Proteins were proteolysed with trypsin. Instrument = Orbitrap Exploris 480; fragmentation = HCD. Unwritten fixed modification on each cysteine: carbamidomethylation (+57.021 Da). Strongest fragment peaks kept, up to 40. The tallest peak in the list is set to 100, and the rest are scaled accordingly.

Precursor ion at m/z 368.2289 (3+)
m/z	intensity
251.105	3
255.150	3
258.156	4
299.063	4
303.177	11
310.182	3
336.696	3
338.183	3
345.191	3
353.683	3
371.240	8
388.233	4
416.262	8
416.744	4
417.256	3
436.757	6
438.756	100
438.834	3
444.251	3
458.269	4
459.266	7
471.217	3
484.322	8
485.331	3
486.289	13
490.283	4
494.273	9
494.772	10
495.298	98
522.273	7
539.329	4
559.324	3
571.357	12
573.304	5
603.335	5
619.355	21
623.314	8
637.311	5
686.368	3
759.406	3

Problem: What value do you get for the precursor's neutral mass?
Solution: 1101.665 Da, found by subtracting 1.00728 from the m/z and multiplying the difference by 3.

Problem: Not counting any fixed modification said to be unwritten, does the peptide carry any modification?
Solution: No reportable modification.

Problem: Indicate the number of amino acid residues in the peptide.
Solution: 9 amino acid residues.

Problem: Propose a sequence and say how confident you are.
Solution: LLTRPAIYR
Reliability: confident, 99%
Other candidates: none

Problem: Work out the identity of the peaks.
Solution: int TR = 258.156 | y5++ = 310.182 | y2+ = 338.183 | int LTR = 371.240 | y6++ = 388.233 | y7++ = 438.756 | b4+ = 484.322 | y8-H2O++ = 486.289 | y8++ = 495.298 | y5+ = 619.355